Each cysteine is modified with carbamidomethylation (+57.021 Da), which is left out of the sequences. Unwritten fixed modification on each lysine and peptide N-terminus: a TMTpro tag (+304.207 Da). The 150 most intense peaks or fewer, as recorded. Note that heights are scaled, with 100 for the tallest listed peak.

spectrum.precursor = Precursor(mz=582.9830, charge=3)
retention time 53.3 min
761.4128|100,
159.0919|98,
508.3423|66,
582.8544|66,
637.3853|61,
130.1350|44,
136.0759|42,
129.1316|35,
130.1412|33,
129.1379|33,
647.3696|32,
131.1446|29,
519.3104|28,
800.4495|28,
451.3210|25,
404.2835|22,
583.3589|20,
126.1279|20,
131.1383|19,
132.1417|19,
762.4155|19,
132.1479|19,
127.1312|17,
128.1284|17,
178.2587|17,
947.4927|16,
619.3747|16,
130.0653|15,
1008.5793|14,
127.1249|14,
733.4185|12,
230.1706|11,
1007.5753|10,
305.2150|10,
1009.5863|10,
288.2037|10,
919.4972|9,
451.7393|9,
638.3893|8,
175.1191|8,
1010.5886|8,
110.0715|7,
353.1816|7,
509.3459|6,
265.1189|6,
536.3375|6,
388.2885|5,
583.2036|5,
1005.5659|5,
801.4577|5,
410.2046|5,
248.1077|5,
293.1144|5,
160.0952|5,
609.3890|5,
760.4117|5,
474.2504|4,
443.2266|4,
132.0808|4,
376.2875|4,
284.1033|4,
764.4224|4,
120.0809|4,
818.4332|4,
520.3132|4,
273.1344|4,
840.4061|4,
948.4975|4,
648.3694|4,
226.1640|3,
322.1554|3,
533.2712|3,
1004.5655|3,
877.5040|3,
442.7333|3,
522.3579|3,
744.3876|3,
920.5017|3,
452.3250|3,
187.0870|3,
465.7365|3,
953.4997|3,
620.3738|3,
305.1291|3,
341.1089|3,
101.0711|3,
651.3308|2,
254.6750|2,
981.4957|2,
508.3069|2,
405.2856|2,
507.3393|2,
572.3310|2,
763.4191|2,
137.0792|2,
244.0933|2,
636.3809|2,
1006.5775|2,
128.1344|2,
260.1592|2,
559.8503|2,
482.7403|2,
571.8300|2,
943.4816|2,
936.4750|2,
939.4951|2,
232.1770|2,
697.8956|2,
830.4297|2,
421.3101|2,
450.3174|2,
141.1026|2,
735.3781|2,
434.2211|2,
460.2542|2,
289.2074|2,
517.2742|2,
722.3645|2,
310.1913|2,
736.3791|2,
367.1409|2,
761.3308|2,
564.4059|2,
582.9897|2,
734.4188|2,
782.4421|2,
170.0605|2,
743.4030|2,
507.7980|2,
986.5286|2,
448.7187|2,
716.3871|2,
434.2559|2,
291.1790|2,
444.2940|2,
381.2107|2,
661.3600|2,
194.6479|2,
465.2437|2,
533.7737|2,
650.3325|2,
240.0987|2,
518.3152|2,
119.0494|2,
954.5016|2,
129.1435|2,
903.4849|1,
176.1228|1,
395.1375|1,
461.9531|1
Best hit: VDQNWYEGK
How sure: 99%
PTMs: only the fixed ones
Chemical formula: C67[13C]14H121N15[15N]4O23
Theoretical neutral mass: 1745.9234 Da
Precursor mass error: +2.2 ppm
Explained intensity: 70%
Cleavages seen: 8 of 8
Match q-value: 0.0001
Protein match: Sorbin and SH3 domain-containing protein 2 (Sorbs2, Q3UTJ2)
Taxon: Mus musculus
Precursor neutral mass: 1745.927 Da
Order not fixed by the main ion series: none
Explained peaks: 761.4128 b4+ | 159.0919 immonium W | 508.3423 y2+ | 637.3853 y3+ | 130.1350 reporter ion | 136.0759 immonium Y | 129.1316 reporter ion | 130.1412 reporter ion | 129.1379 reporter ion | 647.3696 b3+ | 131.1446 reporter ion | 519.3104 b2+ | 800.4495 y4+ | 451.3210 y1+ | 404.2835 b1+ | 126.1279 reporter ion | 131.1383 reporter ion | 132.1417 reporter ion | 762.4155 b4+ M+1 | 132.1479 reporter ion | 127.1312 reporter ion | 128.1284 reporter ion | 947.4927 b5+ | 619.3747 a3+ | 127.1249 reporter ion | 733.4185 a4+ | 305.2150 intact tag | 919.4972 a5+ | 638.3893 y3+ M+1 | 509.3459 y2+ M+1 | 265.1189 internal-YE-CO | 801.4577 y4+ M+1 | 293.1144 internal-YE | 160.0952 immonium W M+1 | 376.2875 a1+ | 520.3132 b2+ M+1 | 948.4975 b5+ M+1 | 648.3694 b3+ M+1 | 226.1640 y1++ | 744.3876 b4-NH3+ | 920.5017 a5+ M+1 | 452.3250 y1+ M+1 | 620.3738 a3+ M+1 | 101.0711 immonium Q | 254.6750 y2++ | 405.2856 b1+ M+1 | 763.4191 b4+ M+2 | 137.0792 immonium Y M+1 | 244.0933 internal-DQ | 128.1344 reporter ion | 310.1913 y3-H2O++ | 734.4188 a4+ M+1 | 782.4421 y4-H2O+ | 743.4030 b4-H2O+ | 986.5286 y5+ | 129.1435 reporter ion

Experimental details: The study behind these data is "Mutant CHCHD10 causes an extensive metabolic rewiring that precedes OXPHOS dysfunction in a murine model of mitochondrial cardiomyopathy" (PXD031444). Organism: Mus musculus. Recorded for this sample: material: heart. Peptides were generated by digestion with trypsin. Fragmentation by HCD; spectra measured on Orbitrap Fusion Lumos.